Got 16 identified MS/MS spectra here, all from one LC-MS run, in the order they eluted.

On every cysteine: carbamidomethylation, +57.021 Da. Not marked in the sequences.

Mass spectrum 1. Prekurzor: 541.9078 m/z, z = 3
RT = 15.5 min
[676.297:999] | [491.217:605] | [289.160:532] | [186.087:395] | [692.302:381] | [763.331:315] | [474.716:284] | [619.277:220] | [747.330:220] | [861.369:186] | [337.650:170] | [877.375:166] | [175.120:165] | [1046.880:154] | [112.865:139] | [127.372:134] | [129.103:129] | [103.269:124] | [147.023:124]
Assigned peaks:
- y1, 175.120
- y2, 289.160
- y4, 491.217
- y5, 619.277
- y6, 676.297
- y7, 747.330
- y8, 861.369
- b6, 692.302
- b7, 763.331
- b8, 877.375
- b9++, 474.716
- b6-H2O++, 337.650
- int(AN), 186.087
Leading candidate: M[Oxidation]RAESTANAGQSDNR, very strong, 99%
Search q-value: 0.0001

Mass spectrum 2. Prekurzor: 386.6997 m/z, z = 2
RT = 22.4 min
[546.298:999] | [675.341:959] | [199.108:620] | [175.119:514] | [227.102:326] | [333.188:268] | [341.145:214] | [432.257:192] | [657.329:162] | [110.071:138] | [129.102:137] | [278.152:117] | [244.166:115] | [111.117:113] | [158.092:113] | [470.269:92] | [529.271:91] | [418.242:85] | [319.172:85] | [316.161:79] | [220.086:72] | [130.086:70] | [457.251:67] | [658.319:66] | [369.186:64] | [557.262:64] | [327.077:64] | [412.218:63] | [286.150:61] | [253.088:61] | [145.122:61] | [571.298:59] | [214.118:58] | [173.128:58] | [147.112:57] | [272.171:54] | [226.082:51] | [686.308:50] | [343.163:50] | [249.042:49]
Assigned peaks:
- y1, 175.119
- y3, 333.188
- y4, 432.257
- y5, 546.298
- y6, 675.341
- b2, 227.102
- b3, 341.145
- y1-NH3, 158.092
- y3-NH3, 316.161
- y5-NH3, 529.271
- y6-H2O, 657.329
- y6-NH3, 658.319
- a2, 199.108
- int(NV), 214.118
- int(ENV), 343.163
Leading candidate: PENVASR, very strong, 99%
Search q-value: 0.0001

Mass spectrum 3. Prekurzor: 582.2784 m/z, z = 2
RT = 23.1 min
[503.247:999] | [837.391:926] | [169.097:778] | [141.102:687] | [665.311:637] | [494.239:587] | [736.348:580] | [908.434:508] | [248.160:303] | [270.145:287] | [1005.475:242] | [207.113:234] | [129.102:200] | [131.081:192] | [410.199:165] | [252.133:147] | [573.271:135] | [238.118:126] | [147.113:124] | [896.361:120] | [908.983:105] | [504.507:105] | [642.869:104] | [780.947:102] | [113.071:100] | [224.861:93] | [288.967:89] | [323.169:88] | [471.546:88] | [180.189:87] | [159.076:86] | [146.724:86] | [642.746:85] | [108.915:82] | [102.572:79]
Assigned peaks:
- y1, 147.113
- y2, 248.160
- y7, 665.311
- y8, 736.348
- y9, 837.391
- y10, 908.434
- y11, 1005.475
- y11++, 503.247
- b2, 159.076
- y1-H2O, 129.102
- y11-H2O++, 494.239
- b3-H2O, 238.118
- b5-H2O, 410.199
- a2, 131.081
- precursor-H2O++, 573.271
- int(PA-CO), 141.102
- int(PA), 169.097
- int(TPA-H2O), 252.133
- int(TPA), 270.145
Leading candidate: GTPATAGSSGETK, very strong, 99%
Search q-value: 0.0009

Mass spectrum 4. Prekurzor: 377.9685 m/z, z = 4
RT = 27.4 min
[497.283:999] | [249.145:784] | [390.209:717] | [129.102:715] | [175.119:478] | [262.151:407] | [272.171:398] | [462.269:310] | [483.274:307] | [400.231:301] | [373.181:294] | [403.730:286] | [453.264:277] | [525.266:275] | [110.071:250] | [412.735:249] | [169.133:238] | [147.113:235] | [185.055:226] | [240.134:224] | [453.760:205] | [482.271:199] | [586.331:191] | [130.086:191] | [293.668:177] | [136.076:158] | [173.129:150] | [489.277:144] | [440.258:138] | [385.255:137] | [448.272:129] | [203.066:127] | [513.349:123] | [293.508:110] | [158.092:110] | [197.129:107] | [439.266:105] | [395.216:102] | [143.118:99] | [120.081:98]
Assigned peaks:
- y1, 175.119
- y2, 262.151
- y3, 390.209
- y4, 489.277
- y5, 586.331
- y5++, 293.668
- b2++, 129.102
- b7++, 412.735
- b8++, 462.269
- y1-NH3, 158.092
- y3-NH3, 373.181
- b7-H2O++, 403.730
- b8-H2O++, 453.264
- b8-NH3++, 453.760
- int(VP-CO), 169.133
- int(VP), 197.129
- immonium H, 110.071
Leading candidate: KKLESHTVPVQSR, very strong, 99%
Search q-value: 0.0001

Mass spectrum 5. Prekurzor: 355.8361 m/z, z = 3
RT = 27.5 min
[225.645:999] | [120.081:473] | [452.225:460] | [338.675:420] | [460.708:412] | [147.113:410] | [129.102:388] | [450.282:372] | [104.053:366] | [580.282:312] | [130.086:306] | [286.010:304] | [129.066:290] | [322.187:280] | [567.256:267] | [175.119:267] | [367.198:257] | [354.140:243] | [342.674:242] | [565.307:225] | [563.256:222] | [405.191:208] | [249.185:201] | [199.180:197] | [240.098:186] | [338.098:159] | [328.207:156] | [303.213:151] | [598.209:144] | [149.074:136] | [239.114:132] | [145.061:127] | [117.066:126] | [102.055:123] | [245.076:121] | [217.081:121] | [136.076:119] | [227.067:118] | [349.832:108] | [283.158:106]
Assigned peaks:
- y1, 147.113
- y2, 303.213
- y3, 450.282
- y3++, 225.645
- y4, 565.307
- y4++, 283.158
- y6++, 405.191
- y1-H2O, 129.102
- y1-NH3, 130.086
- y5-H2O++, 338.675
- y7-NH3++, 460.708
- b2-H2O, 239.114
- b2-NH3, 240.098
- b3-H2O, 354.140
- b5-H2O, 598.209
- precursor-H2O+++, 349.832
- int(DE-CO), 217.081
- int(DE-H2O), 227.067
- int(DE), 245.076
- immonium E, 102.055
- immonium F, 120.081
Leading candidate: QQDEDFRK, very strong, 99%
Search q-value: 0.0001

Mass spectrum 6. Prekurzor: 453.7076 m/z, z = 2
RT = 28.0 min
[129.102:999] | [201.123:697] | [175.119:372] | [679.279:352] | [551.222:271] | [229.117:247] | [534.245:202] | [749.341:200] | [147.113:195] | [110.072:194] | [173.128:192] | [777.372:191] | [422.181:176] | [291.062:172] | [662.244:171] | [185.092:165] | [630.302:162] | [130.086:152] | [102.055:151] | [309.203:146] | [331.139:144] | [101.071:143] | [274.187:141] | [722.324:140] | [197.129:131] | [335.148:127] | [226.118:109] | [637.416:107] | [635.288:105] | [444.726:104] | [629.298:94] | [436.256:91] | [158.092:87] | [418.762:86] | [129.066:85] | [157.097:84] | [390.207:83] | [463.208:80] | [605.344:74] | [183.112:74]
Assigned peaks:
- y1, 175.119
- y2, 335.148
- y3, 463.208
- y4, 534.245
- y5, 635.288
- y6, 722.324
- b2, 185.092
- y1-NH3, 158.092
- a2, 157.097
- immonium Q, 101.071
Leading candidate: [Acetyl]-AASTAQCR, very strong, 99%
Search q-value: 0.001

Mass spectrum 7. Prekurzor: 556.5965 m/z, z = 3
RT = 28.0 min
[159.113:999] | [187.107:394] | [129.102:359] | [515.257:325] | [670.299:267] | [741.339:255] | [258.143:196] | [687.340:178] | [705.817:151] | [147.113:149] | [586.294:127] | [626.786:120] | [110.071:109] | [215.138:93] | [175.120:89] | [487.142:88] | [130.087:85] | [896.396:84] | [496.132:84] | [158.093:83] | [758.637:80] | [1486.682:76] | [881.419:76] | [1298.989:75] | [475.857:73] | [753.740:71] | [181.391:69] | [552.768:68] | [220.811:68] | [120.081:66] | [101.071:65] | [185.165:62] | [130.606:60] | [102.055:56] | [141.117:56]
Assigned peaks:
- y1, 175.120
- y5, 515.257
- y6, 586.294
- y7, 687.340
- y9, 881.419
- y13++, 626.786
- y14++, 670.299
- y15++, 705.817
- y16++, 741.339
- b2, 187.107
- b3, 258.143
- y1-NH3, 158.093
- a2, 159.113
- immonium Q, 101.071
- immonium E, 102.055
- immonium H, 110.071
Leading candidate: SVAASGGQEGHTAPGEGR, very strong, 99%
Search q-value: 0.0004

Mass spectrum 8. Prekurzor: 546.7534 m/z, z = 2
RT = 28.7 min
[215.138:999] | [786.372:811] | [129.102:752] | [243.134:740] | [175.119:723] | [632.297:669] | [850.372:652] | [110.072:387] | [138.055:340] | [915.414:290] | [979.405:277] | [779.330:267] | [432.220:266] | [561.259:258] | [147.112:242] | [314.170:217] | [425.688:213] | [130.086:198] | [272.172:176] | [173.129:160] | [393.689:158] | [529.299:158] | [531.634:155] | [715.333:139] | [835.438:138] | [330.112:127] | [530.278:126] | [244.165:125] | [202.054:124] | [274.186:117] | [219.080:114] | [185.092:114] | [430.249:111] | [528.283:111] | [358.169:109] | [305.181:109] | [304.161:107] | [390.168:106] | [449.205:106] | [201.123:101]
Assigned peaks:
- y1, 175.119
- y2, 304.161
- y3, 432.220
- y4, 561.259
- y5, 632.297
- y6, 779.330
- y6++, 390.168
- y7, 850.372
- y7++, 425.688
- y8, 979.405
- b2, 243.134
- b3, 314.170
- y6-CH4SO, 715.333
- y6-CH4SO++, 358.169
- y7-CH4SO, 786.372
- y7-CH4SO++, 393.689
- y8-CH4SO, 915.414
- a2, 215.138
- int(AM[Oxidation]), 219.080
Leading candidate: IEAM[Oxidation]AEQER, very strong, 99%
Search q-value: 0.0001

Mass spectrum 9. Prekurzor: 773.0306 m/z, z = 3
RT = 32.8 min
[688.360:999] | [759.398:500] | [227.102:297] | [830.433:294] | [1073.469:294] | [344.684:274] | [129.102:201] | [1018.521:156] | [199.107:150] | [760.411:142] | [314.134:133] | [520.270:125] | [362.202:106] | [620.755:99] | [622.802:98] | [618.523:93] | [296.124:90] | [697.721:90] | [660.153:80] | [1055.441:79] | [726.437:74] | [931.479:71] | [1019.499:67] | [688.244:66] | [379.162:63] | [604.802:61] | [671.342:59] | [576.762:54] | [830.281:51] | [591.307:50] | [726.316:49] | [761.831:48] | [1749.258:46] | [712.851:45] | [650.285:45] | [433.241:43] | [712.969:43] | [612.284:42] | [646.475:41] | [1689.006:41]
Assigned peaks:
- y3, 362.202
- y4, 433.241
- y5, 520.270
- y6, 591.307
- y7, 688.360
- y7++, 344.684
- y8, 759.398
- y9, 830.433
- y10, 931.479
- y11, 1018.521
- y13++, 622.802
- b11, 1073.469
- b13++, 650.285
- y1-H2O, 129.102
- b12-H2O++, 576.762
- int(PE-CO), 199.107
- int(PE), 227.102
- int(SPE-H2O), 296.124
- int(SPE), 314.134
Leading candidate: AKGPEEESTGSPESTAAPASASQK, strong, 90%
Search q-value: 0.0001

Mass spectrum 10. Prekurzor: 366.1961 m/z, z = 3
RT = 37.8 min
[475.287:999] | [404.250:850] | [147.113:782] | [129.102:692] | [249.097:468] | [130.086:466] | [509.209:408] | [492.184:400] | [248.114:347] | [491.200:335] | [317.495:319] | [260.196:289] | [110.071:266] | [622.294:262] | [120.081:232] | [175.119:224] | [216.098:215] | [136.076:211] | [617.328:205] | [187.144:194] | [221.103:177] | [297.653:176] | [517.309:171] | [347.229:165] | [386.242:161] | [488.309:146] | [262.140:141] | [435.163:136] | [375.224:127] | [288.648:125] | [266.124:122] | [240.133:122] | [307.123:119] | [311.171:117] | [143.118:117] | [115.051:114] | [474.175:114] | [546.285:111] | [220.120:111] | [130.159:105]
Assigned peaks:
- y1, 147.113
- y2, 260.196
- y3, 347.229
- y4, 404.250
- y5, 475.287
- b2, 266.124
- b5, 509.209
- b6, 622.294
- y1-H2O, 129.102
- y1-NH3, 130.086
- y4-H2O, 386.242
- b2-H2O, 248.114
- b2-NH3, 249.097
- b4-NH3, 435.163
- b5-H2O, 491.200
- b5-NH3, 492.184
- int(AGS), 216.098
- immonium H, 110.071
Leading candidate: QHGEGLAGSLK, very strong, 99%
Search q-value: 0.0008

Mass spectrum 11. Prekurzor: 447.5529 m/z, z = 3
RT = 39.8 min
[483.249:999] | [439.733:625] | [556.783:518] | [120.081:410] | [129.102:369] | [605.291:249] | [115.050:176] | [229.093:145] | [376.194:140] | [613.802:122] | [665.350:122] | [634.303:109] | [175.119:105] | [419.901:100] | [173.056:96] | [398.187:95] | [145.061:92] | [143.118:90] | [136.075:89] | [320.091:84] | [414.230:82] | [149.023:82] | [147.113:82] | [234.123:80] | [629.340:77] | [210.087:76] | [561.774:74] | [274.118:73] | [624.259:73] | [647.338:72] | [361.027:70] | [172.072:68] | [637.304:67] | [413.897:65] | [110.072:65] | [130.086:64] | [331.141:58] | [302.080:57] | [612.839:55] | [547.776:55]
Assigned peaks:
- y1, 147.113
- y10++, 556.783
- y12++, 613.802
- b2, 172.072
- b3, 229.093
- y1-H2O, 129.102
- y1-NH3, 130.086
- y10-H2O++, 547.776
- y12-NH3++, 605.291
Leading candidate: NGGPEPQATNIDK, strong, 90%
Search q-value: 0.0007

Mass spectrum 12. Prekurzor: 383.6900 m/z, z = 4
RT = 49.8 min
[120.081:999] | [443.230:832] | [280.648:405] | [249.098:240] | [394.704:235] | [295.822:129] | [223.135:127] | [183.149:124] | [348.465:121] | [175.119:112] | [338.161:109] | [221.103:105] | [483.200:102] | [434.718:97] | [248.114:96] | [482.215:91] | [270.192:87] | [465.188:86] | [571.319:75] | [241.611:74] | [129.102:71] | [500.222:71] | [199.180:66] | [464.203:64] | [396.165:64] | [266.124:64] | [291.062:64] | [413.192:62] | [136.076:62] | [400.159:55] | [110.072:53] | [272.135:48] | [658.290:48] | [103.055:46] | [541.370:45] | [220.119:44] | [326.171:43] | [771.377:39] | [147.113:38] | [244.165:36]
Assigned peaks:
- y1, 175.119
- y3++, 223.135
- y4++, 280.648
- y5++, 338.161
- y6++, 394.704
- y7++, 443.230
- y7+++, 295.822
- b2, 266.124
- b3, 413.192
- b4, 500.222
- y2-NH3, 272.135
- y5-NH3, 658.290
- y6-NH3, 771.377
- y7-NH3++, 434.718
- b2-H2O, 248.114
- b2-NH3, 249.098
- b3-NH3, 396.165
- b4-H2O, 482.215
- b4-NH3, 483.200
- b4-H2O++, 241.611
- int(PLD), 326.171
- immonium H, 110.072
- immonium F, 120.081
Leading candidate: QHFSFPLDDRNR, very strong, 99%
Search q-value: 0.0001

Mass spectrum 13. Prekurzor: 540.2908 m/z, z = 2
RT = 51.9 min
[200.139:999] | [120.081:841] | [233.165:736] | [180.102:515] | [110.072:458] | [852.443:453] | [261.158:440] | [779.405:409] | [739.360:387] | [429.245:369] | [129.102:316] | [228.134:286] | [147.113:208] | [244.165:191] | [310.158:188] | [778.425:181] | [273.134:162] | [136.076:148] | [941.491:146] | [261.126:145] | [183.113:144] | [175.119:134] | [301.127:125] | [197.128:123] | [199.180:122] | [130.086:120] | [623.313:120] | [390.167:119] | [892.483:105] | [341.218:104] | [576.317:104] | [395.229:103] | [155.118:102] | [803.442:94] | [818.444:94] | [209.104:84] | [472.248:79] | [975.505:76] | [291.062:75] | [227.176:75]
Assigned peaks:
- y1, 147.113
- y3, 395.229
- y6, 739.360
- y7, 852.443
- b2, 228.134
- b3, 341.218
- y1-H2O, 129.102
- y1-NH3, 130.086
- a2, 200.139
- immonium F, 120.081
Leading candidate: NLISQETFK, very strong, 98%
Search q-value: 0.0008

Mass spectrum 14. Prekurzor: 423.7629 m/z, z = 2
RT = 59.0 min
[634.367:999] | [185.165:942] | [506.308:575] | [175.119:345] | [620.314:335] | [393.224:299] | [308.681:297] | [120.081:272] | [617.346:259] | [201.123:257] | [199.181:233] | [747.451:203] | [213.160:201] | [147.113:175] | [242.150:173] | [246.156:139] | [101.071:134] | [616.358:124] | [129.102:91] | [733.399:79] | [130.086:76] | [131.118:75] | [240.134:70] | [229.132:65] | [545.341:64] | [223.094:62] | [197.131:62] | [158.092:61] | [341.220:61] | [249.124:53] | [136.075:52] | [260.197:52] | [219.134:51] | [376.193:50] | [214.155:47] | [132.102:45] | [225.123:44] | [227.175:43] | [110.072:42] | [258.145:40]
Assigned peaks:
- y1, 175.119
- y2, 246.156
- y3, 393.224
- y4, 506.308
- y5, 634.367
- y6, 747.451
- b2, 213.160
- b3, 341.220
- y1-NH3, 158.092
- y2-NH3, 229.132
- y5-NH3, 617.346
- a2, 185.165
- int(LQ-CO), 214.155
- int(LQ), 242.150
- immonium Q, 101.071
- immonium F, 120.081
Leading candidate: VLQLFAR, very strong, 99%
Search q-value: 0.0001

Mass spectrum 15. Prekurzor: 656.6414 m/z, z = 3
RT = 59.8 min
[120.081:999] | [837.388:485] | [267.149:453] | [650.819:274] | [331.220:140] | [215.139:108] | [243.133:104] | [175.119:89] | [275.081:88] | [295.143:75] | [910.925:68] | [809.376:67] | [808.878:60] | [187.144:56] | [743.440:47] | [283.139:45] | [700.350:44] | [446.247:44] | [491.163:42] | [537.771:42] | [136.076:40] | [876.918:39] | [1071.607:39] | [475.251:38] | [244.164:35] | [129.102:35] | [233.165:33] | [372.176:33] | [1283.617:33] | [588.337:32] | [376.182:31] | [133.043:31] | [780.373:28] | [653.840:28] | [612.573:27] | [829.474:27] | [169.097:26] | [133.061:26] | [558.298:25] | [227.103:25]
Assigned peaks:
- y1, 175.119
- y2, 331.220
- y3, 446.247
- y9++, 537.771
- y11++, 650.819
- y12++, 700.350
- y13++, 780.373
- y14++, 808.878
- y15++, 837.388
- y16++, 910.925
- b2, 295.143
- a2, 267.149
- int(LT-CO), 187.144
- int(LT), 215.139
- int(PE), 227.103
- int(GGC), 275.081
- immonium F, 120.081
- immonium C(cam), 133.043
- y14++ isotope, 809.376
Leading candidate: FFGGCVPEMALTPDDRR, very strong, 99%
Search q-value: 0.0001

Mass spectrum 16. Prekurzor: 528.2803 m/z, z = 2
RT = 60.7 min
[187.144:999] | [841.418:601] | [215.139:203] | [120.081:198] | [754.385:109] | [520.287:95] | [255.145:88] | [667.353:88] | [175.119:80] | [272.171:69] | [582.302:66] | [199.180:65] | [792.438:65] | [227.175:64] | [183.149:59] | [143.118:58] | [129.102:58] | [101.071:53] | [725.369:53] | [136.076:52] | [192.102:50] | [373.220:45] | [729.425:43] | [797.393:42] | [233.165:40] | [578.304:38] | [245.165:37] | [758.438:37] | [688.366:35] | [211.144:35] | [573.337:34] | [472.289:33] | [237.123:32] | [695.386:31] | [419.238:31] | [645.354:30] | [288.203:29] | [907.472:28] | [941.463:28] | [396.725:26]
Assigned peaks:
- y1, 175.119
- y2, 272.171
- y3, 373.220
- y4, 520.287
- y5, 667.353
- y6, 754.385
- y7, 841.418
- b2, 215.139
- y2-NH3, 255.145
- a2, 187.144
- immonium F, 120.081
Leading candidate: TLSSFFTPR, very strong, 99%
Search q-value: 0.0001

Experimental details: Sample from Mus musculus. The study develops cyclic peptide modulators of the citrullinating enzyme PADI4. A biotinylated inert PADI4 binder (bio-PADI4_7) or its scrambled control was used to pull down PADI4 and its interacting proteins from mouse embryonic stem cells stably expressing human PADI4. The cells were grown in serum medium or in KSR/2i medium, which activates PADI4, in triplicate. Sample details: strain: E14 mouse embryonic stem cells; material: cell lysate; genotype: stable expression of human PADI4; extract: cyclic peptide pull-down. Digestion: trypsin. Tandem mass spectra were obtained on Q Exactive by means of HCD fragmentation.